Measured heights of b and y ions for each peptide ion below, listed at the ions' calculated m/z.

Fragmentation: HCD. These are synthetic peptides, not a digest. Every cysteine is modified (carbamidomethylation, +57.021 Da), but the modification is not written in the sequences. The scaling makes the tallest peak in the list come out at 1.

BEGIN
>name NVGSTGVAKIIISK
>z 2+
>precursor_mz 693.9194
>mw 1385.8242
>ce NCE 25
- {147.113, 0.153} <y1>
- {214.119, 0.570} <b2>
- {234.145, 0.418} <y2>
- {271.140, 0.114} <b3>
- {347.229, 0.214} <y3>
- {358.172, 0.103} <b4>
- {460.313, 0.096} <y4>
- {515.337, 0.027} <y10(2+)>
- {520.809, 0.027} <b11(2+)>
- {558.853, 0.121} <y11(2+)>
- {573.397, 0.071} <y5>
- {587.364, 1.000} <y12(2+)>
- {615.310, 0.029} <b7>
- {620.867, 0.018} <b13(2+)>
- {636.898, 0.260} <y13(2+)>
- {701.492, 0.076} <y6>
- {772.529, 0.236} <y7>
- {814.442, 0.031} <b9>
- {871.598, 0.081} <y8>
- {927.526, 0.134} <b10>
- {928.619, 0.305} <y9>
- {1029.667, 0.253} <y10>
- {1040.610, 0.172} <b11>
- {1116.699, 0.121} <y11>
- {1153.694, 0.219} <b12>
- {1173.720, 0.875} <y12>
- {1240.726, 0.027} <b13>
END

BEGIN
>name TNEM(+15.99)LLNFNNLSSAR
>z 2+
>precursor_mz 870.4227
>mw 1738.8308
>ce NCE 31
- {175.119, 0.086} <y1>
- {216.098, 0.204} <b2>
- {246.156, 0.047} <y2>
- {333.188, 0.110} <y3>
- {345.140, 0.229} <b3>
- {420.220, 0.258} <y4>
- {492.176, 0.213} <b4>
- {533.304, 0.092} <y5>
- {605.260, 0.138} <b5>
- {647.347, 0.127} <y6>
- {718.344, 0.043} <b6>
- {761.390, 0.335} <y7>
- {832.387, 0.011} <b7>
- {908.458, 0.448} <y8>
- {979.455, 0.017} <b8>
- {1022.501, 1.000} <y9>
- {1135.585, 0.635} <y10>
- {1248.670, 0.300} <y11>
- {1320.625, 0.006} <b11>
- {1395.705, 0.052} <y12>
- {1524.748, 0.023} <y13>
END

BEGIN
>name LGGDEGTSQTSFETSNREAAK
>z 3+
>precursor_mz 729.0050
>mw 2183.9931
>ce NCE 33
- {147.113, 0.253} <y1>
- {171.113, 0.389} <b2>
- {218.150, 0.184} <y2>
- {228.134, 0.183} <b3>
- {289.187, 0.128} <y3>
- {343.161, 0.237} <b4>
- {438.730, 0.100} <y8(2+)>
- {472.204, 0.043} <b5>
- {503.252, 0.079} <y9(2+)>
- {574.331, 0.061} <y5>
- {576.786, 0.065} <y10(2+)>
- {620.302, 0.124} <y11(2+)>
- {670.826, 0.288} <y12(2+)>
- {734.855, 0.221} <y13(2+)>
- {775.406, 0.221} <y7>
- {778.371, 0.673} <y14(2+)>
- {828.895, 0.324} <y15(2+)>
- {857.406, 1.000} <y16(2+)>
- {876.453, 0.281} <y8>
- {921.927, 0.357} <y17(2+)>
- {979.440, 0.161} <y18(2+)>
- {1005.496, 0.272} <y9>
- {1007.951, 0.277} <y19(2+)>
- {1036.462, 0.843} <y20(2+)>
- {1152.564, 0.223} <y10>
- {1239.596, 0.301} <y11>
- {1340.644, 0.239} <y12>
- {1555.735, 0.053} <y14>
END

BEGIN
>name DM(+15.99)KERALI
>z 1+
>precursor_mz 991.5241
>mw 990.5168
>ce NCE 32
- {263.070, 0.046} <b2>
- {391.165, 0.062} <b3>
- {472.324, 0.740} <y4>
- {520.207, 0.091} <b4>
- {601.367, 0.134} <y5>
- {676.308, 0.175} <b5>
- {729.462, 0.312} <y6>
- {747.345, 0.080} <b6>
- {860.429, 0.130} <b7>
- {876.497, 1.000} <y7>
END

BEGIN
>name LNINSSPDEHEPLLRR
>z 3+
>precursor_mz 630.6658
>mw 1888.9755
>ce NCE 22
- {228.134, 0.173} <b2>
- {341.218, 0.046} <b3>
- {455.261, 0.015} <b4>
- {460.775, 0.005} <y7(2+)>
- {525.296, 0.021} <y8(2+)>
- {631.336, 1.000} <y10(2+)>
- {674.852, 0.070} <y11(2+)>
- {718.368, 0.132} <y12(2+)>
- {775.390, 0.296} <y13(2+)>
- {831.932, 0.333} <y14(2+)>
- {888.953, 0.045} <y15(2+)>
END

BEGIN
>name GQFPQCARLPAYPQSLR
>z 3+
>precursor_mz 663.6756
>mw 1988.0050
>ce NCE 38
- {175.119, 0.360} <y1>
- {186.087, 0.773} <b2>
- {300.677, 0.044} <y5(2+)>
- {333.156, 0.035} <b3>
- {503.294, 0.045} <y4>
- {600.346, 0.442} <y5>
- {636.365, 0.060} <y11(2+)>
- {716.380, 0.276} <y12(2+)>
- {763.410, 0.132} <y6>
- {780.409, 0.189} <y13(2+)>
- {828.936, 1.000} <y14(2+)>
- {902.470, 0.190} <y15(2+)>
- {931.500, 0.333} <y8>
- {1044.584, 0.063} <y9>
END

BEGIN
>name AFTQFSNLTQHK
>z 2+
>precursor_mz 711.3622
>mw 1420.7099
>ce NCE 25
- {147.113, 0.099} <y1>
- {219.113, 0.289} <b2>
- {284.172, 0.146} <y2>
- {320.160, 0.122} <b3>
- {412.230, 0.044} <y3>
- {448.219, 0.100} <b4>
- {513.278, 0.153} <y4>
- {551.786, 0.224} <y9(2+)>
- {595.287, 0.103} <b5>
- {602.309, 1.000} <y10(2+)>
- {626.362, 0.069} <y5>
- {675.844, 0.178} <y11(2+)>
- {740.405, 0.153} <y6>
- {827.437, 0.561} <y7>
- {909.446, 0.084} <b8>
- {974.505, 0.630} <y8>
- {1102.564, 0.179} <y9>
- {1203.612, 0.238} <y10>
- {1275.612, 0.067} <b11>
END

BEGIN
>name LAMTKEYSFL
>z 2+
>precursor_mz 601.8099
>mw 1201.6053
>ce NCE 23
- {132.102, 0.312} <y1>
- {185.128, 0.583} <b2>
- {279.170, 0.334} <y2>
- {316.169, 0.069} <b3>
- {366.202, 0.074} <y3>
- {417.217, 0.068} <b4>
- {462.728, 0.042} <b8(2+)>
- {509.749, 0.335} <y8(2+)>
- {529.266, 0.026} <y4>
- {536.263, 0.109} <b9(2+)>
- {545.312, 0.025} <b5>
- {658.308, 0.019} <y5>
- {674.354, 0.050} <b6>
- {786.403, 0.192} <y6>
- {837.417, 0.171} <b7>
- {887.451, 0.491} <y7>
- {924.450, 0.549} <b8>
- {1018.491, 1.000} <y8>
- {1071.518, 0.446} <b9>
- {1089.529, 0.333} <y9>
END

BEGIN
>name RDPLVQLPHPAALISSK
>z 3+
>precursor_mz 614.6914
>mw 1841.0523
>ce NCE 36
- {147.113, 0.307} <y1>
- {234.145, 0.272} <y2>
- {241.640, 0.009} <b4(2+)>
- {272.135, 0.344} <b2>
- {291.174, 0.121} <b5(2+)>
- {321.177, 0.325} <y3>
- {355.203, 0.155} <b6(2+)>
- {369.188, 0.017} <b3>
- {393.740, 0.094} <y8(2+)>
- {411.745, 0.098} <b7(2+)>
- {434.261, 0.143} <y4>
- {460.272, 0.017} <b8(2+)>
- {462.269, 0.044} <y9(2+)>
- {482.272, 0.447} <b4>
- {510.795, 0.038} <y10(2+)>
- {528.801, 0.400} <b9(2+)>
- {547.345, 0.067} <y5>
- {577.327, 0.067} <b10(2+)>
- {581.341, 0.486} <b5>
- {612.846, 0.420} <b11(2+)>
- {618.382, 0.087} <y6>
- {648.365, 1.000} <b12(2+)>
- {689.419, 0.107} <y7>
- {704.907, 0.452} <b13(2+)>
- {709.399, 0.850} <b6>
- {761.449, 0.065} <b14(2+)>
- {786.472, 0.849} <y8>
- {804.965, 0.032} <b15(2+)>
- {822.483, 0.825} <b7>
- {848.481, 0.014} <b16(2+)>
- {919.536, 0.041} <b8>
- {923.531, 0.065} <y9>
- {1020.584, 0.176} <y10>
- {1056.595, 0.296} <b9>
END

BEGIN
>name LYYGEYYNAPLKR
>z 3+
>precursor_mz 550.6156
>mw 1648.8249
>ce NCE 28
- {175.119, 0.065} <y1>
- {277.155, 0.252} <b2>
- {303.214, 0.016} <y2>
- {416.298, 0.010} <y3>
- {431.251, 0.045} <y7(2+)>
- {440.218, 0.013} <b3>
- {512.782, 0.138} <y8(2+)>
- {513.351, 0.118} <y4>
- {577.304, 0.076} <y9(2+)>
- {584.388, 0.097} <y5>
- {605.814, 0.369} <y10(2+)>
- {687.346, 1.000} <y11(2+)>
- {698.431, 0.131} <y6>
- {861.494, 0.089} <y7>
- {1024.557, 0.044} <y8>
- {1210.621, 0.014} <y10>
END